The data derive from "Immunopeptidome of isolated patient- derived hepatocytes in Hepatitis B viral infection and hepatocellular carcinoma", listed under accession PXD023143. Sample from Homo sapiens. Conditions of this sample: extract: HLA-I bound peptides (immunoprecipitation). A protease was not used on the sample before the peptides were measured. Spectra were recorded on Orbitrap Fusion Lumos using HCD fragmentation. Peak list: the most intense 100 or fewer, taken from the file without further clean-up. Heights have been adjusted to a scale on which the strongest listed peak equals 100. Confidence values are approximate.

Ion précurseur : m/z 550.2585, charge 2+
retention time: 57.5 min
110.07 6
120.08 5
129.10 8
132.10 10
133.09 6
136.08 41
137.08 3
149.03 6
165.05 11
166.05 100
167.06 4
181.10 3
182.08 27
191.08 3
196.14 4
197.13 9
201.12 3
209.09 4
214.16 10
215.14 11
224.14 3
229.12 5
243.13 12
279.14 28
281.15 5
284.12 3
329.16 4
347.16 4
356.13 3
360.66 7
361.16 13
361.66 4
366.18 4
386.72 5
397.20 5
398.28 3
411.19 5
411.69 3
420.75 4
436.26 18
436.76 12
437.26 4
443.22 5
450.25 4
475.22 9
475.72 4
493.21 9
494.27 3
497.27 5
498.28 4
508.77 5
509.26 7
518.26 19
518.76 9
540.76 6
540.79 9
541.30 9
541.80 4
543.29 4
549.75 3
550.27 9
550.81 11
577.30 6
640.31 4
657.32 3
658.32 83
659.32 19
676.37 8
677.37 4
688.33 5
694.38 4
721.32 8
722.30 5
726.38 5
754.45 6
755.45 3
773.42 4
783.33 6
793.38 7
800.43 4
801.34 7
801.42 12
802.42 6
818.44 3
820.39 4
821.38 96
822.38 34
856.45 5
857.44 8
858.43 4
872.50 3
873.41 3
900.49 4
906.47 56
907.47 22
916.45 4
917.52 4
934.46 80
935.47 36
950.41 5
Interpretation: GRDLTDYLM(ox) [0.99]
Share of listed intensity explained: 60%
Backbone bonds with an ion: 5 of 8
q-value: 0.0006
Identified fragments:
ion	m/z
immonium Y	136.08
immonium Y M+1	137.08
y1	166.05
y1 M+1	167.06
int(DL-CO)	201.12
y2-CH4SO	215.14
int(DL)	229.12
y2	279.14
b3	329.16
b7^2	411.19
b7^2 M+1	411.69
prec-CH4SO^2	518.26
prec-CH4SO^2 M+1	518.76
b5	543.29
b6-H2O	640.31
b6	658.32
b6 M+1	659.32
a7	793.38
b7	821.38
b7 M+1	822.38
a8	906.47
a8 M+1	907.47
b8-H2O	916.45
b8	934.46
b8 M+1	935.47